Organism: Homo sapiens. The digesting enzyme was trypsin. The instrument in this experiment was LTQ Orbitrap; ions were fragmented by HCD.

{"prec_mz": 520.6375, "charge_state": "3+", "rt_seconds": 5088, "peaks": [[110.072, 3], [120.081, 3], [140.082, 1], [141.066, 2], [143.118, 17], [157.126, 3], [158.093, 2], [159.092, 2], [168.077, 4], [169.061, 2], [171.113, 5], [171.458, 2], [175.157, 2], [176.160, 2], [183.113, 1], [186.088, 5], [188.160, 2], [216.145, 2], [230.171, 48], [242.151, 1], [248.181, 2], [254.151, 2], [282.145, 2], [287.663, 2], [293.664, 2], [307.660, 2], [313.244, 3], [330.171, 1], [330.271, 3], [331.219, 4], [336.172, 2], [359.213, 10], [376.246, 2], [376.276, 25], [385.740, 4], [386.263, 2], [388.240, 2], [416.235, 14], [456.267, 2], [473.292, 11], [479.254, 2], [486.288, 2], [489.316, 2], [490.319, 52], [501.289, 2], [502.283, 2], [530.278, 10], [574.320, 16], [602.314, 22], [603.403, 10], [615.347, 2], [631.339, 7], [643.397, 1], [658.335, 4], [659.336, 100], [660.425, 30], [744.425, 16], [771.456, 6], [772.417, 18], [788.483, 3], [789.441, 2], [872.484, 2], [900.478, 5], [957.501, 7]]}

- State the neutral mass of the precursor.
  With 1.00728 as the proton mass, (m/z − 1.00728) × 3 = 1558.891 Da.

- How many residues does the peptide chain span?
  The peptide is 10 residues long.

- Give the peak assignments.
  143.118: internal GL-CO, 158.093: internal QG-CO, 159.092: immonium W, 171.113: internal GL, 186.088: internal QG, 230.171: tag ion, 242.151: internal LQ, 331.219: a1, 359.213: b1, 376.276: y1, 388.240: a2, 416.235: b2, 473.292: y2-NH3, 490.319: y2, 574.320: a3, 602.314: b3, 603.403: y3, 631.339: a4, 643.397: y4-NH3, 659.336: b4, 660.425: y4, 744.425: a5, 771.456: y5-NH3, 772.417: b5, 788.483: y5, 872.484: a6, 900.478: b6, 957.501: b7

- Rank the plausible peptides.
  (+229.16)-EGWGLQGLNK(+229.16) - confident

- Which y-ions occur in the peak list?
  y1, y2, y3, y4 and y5.